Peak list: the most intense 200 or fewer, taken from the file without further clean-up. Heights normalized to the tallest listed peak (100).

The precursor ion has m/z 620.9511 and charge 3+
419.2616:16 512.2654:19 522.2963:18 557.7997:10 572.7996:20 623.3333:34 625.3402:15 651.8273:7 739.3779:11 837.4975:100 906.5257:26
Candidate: AWRET(+79.97)NVGQNTTRFT
Estimated probability: 50%
Competing matches: none
Neutral mass: 1859.831 Da
Fragment assignments: 625.3402 (y5), 739.3779 (y6), 512.2654 (y9++)

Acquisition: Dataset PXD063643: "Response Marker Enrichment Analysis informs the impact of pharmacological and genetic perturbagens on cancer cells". The biological source of the sample is Homo sapiens. Sample conditions: strain: MV4-11; material: acute myeloid leukaemia cell line cells; health: acute myeloid leukaemia; treatment: cytarabine; dose: 2 µM; time: 2 h; extract: phosphopeptide enrichment (TiO2). Digestion of the proteins employed trypsin. Mass spectrometer used: Q Exactive.